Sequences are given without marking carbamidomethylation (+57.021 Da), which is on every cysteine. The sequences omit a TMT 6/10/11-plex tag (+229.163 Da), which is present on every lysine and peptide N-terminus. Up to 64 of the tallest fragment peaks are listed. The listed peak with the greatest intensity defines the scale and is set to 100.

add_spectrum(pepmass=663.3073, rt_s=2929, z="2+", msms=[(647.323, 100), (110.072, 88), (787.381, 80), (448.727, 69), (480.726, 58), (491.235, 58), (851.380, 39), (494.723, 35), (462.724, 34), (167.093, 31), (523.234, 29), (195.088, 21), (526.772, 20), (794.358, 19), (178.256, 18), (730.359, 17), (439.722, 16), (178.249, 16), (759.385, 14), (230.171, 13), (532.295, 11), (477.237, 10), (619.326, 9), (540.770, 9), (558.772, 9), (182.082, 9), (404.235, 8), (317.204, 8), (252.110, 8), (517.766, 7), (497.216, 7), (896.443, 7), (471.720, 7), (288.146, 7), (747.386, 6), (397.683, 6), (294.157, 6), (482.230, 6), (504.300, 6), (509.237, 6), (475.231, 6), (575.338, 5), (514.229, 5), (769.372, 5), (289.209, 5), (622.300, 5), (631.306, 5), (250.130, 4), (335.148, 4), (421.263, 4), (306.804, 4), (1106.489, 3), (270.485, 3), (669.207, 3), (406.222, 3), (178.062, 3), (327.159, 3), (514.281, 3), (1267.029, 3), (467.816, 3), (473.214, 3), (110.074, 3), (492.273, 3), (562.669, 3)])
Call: SSQDM(+15.99)GHGVY
How sure: near certain, 99%
PTMs: oxidation on M5
Molecular formula: C52[13C]4H85N14[15N]O20S
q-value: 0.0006
From protein: Chemotaxis protein CheA (Dhaf_4155, B8FTS1)
Protein positions: 175-184
Measured neutral mass: 1324.600 Da
Termini: one end was not made by the enzyme
Order not shown by the fragments: none
Interpreted peaks: imm(H) = 110.072, y1 = 182.082, whole tag = 230.171, int GHG = 252.110, a1 = 289.209, int HGV = 294.157, b1 = 317.204, b2 = 404.235, y4 = 475.231, b7++ = 494.723, a3 = 504.300, b8-H2O++ = 514.229, b3-H2O = 514.281, b8++ = 523.234, b3 = 532.295, a4 = 619.326, parent-CH4SO++ = 631.306, b4 = 647.323, b5-CH4SO = 730.359, b6-CH4SO = 787.381, b5 = 794.358, b6 = 851.380

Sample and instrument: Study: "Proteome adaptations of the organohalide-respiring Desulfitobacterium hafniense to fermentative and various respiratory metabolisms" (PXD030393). Taxon: Desulfitobacterium hafniense DCB-2. The sample: strain: DCB-2; material: cells; extract: OFF-Gel peptide fraction; fraction: 03. Protein cleavage by trypsin. Instrument: Orbitrap Fusion Lumos, HCD.